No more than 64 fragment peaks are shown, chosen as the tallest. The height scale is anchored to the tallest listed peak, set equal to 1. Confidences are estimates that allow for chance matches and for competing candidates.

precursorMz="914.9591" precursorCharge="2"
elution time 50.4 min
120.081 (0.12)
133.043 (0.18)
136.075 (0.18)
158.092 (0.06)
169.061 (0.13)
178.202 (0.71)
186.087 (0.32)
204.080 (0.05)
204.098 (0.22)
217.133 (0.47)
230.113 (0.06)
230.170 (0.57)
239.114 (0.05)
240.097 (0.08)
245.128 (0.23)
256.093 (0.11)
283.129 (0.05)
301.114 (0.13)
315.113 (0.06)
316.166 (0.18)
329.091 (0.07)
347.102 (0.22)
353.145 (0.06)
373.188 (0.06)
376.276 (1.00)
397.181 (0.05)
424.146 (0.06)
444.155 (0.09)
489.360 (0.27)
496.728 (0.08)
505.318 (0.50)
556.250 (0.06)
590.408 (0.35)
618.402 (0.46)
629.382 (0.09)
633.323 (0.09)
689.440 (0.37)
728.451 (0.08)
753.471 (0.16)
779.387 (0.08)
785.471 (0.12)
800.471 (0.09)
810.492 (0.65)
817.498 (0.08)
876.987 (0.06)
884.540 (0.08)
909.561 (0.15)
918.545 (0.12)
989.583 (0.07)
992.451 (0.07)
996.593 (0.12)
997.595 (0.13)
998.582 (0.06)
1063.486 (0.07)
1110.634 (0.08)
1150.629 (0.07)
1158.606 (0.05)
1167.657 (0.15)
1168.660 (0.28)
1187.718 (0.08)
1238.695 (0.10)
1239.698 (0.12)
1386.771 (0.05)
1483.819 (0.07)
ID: (ac)-SGC(cam)PFAGNSVGYTLK(tmt), near certain, 99%
Formula: C78[13C]4H126N19[15N]O25S; Bonds covered: 12 of 14; Measured neutral mass: 1827.904 Da
Fragment ions: imm. F 120.081, imm. C(cam) 133.043, imm. Y 136.075, b2-H2O 169.061, tag ion 230.170, internal-GC(cam)P 315.113, internal-PFA 316.166, b3-H2O 329.091, b3 347.102, internal-PFAG 373.188, y1 376.276, b4 444.155, y2 489.360, y3 590.408, y4 753.471, y5 810.492, y6 909.561, y7 996.593, y7 isotope 997.595, y8 1110.634, y9-NH3 1150.629, y9 1167.657, y10 1238.695, y10 isotope 1239.698

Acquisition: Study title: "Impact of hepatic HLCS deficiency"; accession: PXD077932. The sample derives from Mus musculus. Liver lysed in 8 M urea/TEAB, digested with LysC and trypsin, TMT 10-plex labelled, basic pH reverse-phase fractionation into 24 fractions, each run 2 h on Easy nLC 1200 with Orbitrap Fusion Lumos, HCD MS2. Proteolysis: trypsin. MS instrument: Orbitrap Fusion Lumos | fragmentation: HCD.